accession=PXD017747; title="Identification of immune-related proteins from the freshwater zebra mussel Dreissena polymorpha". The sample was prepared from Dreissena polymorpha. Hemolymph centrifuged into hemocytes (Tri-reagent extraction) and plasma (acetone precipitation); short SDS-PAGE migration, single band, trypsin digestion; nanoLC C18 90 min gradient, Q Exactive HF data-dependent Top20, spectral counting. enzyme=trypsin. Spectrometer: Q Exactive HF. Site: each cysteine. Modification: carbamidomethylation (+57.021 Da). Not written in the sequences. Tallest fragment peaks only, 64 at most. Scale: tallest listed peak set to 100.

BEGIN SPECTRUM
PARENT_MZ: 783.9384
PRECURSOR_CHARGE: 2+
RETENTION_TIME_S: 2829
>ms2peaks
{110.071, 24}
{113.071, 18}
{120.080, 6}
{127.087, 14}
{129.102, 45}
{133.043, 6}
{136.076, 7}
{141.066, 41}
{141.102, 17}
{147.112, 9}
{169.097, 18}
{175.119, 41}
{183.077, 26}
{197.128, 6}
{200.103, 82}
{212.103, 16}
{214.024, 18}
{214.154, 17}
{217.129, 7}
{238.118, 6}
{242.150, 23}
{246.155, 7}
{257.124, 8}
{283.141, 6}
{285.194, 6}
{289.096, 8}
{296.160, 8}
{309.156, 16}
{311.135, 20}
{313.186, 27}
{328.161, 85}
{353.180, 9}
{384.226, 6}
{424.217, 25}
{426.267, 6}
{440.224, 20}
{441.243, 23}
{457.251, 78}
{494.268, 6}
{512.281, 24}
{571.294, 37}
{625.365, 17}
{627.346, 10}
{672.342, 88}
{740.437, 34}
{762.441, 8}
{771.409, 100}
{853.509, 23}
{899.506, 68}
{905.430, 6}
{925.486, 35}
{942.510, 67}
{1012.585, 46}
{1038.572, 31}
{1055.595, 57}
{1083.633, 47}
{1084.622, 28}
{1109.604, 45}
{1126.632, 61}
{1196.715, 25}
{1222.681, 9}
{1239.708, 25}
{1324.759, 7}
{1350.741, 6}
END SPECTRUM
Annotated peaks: 771.409 [y7]; 672.342 [y6]; 328.161 [b3]; 200.103 [b2]; 457.251 [y4]; 942.510 [y8]; 1126.632 [y10]; 1055.595 [y9]; 1109.604 [y10-17]; 175.119 [y1]; 571.294 [y5]; 925.486 [y8-17]; 1038.572 [y9-17]; 313.186 [internal-QLA]; 183.077 [b2-17]; 424.217 [b4-17]; 1239.708 [y11]; 512.281 [b5]; 441.243 [b4]; 242.150 [internal-QL]; 311.135 [b3-17]; 440.224 [y4-17]; 625.365 [b6]; 214.154 [internal-QL-28]; 212.103 [internal-NP]; 1222.681 [y11-17]; 257.124 [internal-QQ]; 246.155 [y2]; 426.267 [internal-QLAI]; 1350.741 [y12-17]; 494.268 [b5-18]; 283.141 [internal-PNA]
Sequence: AQQLAIK[Carbamyl]VTNPNAR
Est. probability: 90%
Mods: carbamylation on K7; Theoretical neutral mass: 1565.8638 Da; Mass error: -1.0 ppm; Bonds covered: 11 of 13; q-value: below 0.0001; Source protein: 60S ribosomal protein L32 (DPMN_000925, A0A9D4MJ77); Residues: 115-128; Measured neutral mass: 1565.862 Da